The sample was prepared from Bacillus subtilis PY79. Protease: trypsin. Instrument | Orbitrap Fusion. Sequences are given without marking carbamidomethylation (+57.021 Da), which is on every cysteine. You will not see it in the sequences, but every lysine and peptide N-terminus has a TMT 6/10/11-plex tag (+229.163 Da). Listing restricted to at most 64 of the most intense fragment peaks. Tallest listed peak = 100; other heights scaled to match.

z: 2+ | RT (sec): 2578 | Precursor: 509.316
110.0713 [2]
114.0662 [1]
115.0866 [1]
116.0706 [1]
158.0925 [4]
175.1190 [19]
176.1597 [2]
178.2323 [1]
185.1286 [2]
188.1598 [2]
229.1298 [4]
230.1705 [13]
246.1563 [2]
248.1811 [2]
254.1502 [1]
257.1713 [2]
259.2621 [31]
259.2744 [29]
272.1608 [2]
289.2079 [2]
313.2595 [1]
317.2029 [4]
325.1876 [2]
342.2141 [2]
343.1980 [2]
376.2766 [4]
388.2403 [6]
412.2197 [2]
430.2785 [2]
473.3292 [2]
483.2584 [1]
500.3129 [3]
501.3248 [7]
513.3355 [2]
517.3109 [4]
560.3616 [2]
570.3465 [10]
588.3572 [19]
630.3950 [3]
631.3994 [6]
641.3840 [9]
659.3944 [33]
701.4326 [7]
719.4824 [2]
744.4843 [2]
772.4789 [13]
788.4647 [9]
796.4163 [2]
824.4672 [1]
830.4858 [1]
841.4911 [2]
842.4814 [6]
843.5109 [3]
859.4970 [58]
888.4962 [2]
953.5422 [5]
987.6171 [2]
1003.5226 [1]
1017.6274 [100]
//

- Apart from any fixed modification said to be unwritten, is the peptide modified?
  No, nothing to report.

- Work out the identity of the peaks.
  {"158.09": "y1-NH3", "175.12": "y1", "229.13": "y2-NH3", "230.17": "cleaved tag", "246.16": "y2", "254.15": "internal-ALS-H2O", "272.16": "internal-ALS", "289.21": "a1", "317.20": "b1", "342.21": "y3-NH3", "343.20": "internal-ALSA", "388.24": "b2", "430.28": "y4", "473.33": "a3", "500.31": "prec-H2O 2+", "501.32": "b3", "517.31": "y5", "560.36": "a4", "570.35": "b4-H2O", "588.36": "b4", "630.40": "y6", "631.40": "a5", "641.38": "b5-H2O", "659.39": "b5", "701.43": "y7", "744.48": "a6", "772.48": "b6", "843.51": "b7", "1017.63": "prec"}

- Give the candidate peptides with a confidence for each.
  SALSALAR
Confidence: secure, 99%

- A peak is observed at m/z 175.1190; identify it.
  The ion y1 accounts for m/z 175.1190: the last residue (R), charge 1+.

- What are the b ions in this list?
  b1, b2, b3, b4, b5, b6 and b7.